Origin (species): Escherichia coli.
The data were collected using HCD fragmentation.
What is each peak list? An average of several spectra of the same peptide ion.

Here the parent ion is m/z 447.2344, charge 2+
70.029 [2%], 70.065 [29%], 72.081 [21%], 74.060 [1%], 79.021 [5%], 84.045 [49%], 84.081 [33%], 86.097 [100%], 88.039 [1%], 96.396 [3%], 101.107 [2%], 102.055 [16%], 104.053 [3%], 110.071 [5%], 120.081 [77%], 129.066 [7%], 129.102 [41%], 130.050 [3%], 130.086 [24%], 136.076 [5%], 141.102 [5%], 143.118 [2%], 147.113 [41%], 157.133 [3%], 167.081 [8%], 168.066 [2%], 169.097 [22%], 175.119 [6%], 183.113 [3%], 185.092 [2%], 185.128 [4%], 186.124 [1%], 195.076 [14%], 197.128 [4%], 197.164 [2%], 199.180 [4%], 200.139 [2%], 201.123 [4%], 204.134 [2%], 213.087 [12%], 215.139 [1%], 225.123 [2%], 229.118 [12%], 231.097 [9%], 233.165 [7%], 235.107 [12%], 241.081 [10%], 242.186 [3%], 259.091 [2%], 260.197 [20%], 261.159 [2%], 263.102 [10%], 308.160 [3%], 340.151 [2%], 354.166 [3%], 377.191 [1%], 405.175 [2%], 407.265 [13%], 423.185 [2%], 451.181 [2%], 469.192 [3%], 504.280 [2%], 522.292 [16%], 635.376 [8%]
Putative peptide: EELDFLK (99%)
Chemical formula: C41H64N8O14
Monoisotopic mass: 892.4542 Da
Matched intensity: 73%
Bond coverage: 5 of 6
From protein: Transcription elongation factor GreA (greA, P0A6W5)
Position in protein: 16-22
Residues the ladder does not order: none
Annotated peaks: 84.05 immonium E-H2O | 84.08 immonium K-NH3 | 86.10 immonium L/I | 88.04 immonium D | 101.11 immonium K | 102.06 a1 | 120.08 immonium F | 129.10 y1-H2O | 130.09 y1-NH3 | 147.11 y1 | 201.12 internal LD-CO | 229.12 internal LD | 231.10 a2 | 233.17 internal FL-CO | 235.11 internal DF-CO | 241.08 b2-H2O | 242.19 y2-H2O | 259.09 b2 | 260.20 y2 | 261.16 internal FL | 263.10 internal DF | 354.17 b3-H2O | 407.27 y3 | 469.19 b4-H2O | 504.28 y4-H2O | 522.29 y4 | 635.38 y5